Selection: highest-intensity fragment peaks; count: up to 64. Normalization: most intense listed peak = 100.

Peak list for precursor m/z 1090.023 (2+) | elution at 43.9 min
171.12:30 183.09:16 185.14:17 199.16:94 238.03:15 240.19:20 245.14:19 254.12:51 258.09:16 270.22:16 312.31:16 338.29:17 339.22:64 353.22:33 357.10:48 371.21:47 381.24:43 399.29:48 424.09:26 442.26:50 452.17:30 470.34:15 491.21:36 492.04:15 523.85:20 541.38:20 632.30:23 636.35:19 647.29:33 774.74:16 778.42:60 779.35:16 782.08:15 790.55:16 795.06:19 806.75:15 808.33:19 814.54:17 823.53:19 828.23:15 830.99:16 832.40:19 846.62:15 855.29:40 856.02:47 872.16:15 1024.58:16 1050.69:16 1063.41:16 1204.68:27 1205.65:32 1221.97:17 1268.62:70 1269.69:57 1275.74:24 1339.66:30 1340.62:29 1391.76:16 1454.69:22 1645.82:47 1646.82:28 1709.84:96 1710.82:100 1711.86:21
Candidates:
* VVISAPSADAPM[+15.9949]FVMGVNDDK (0.98)
Mods: oxidation on M12; Chemical formula: C94H151N23O32S2; Intensity explained: 47%; Cleavages seen: 11 of 20
Identified fragments:
1710.82: y16 iso1
1709.84: y16
199.16: b2
1268.62: y11
778.42: y7
1269.69: y11 iso1
399.29: b4
381.24: b4-H2O
855.29: y16(2+)
491.21: y4
647.29: y6
1339.66: y12
171.12: a2
1340.62: y12 iso1
1454.69: y13
245.14: y2-NH3
636.35: b7-H2O
1024.58: y9
312.31: b3
779.35: y7 iso1
492.04: y4 iso1
470.34: b5
846.62: y16-H2O(2+)

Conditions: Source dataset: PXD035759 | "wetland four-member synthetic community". Sample conditions: organism: Ruminiclostridium cellulolyticum + Desulfovibrio vulgaris + Methanospirillum hungatei + Methanosaeta concilii; strain: H10 + Hildenborough + JF-1 + GP6; material: cells (quad-culture cell pellet); medium: modified VM medium with 10 g/L cellulose. Cleaved with trypsin. Fragmentation by HCD; spectra measured on LTQ Orbitrap Elite. Fragment tolerance: 0.5 m/z.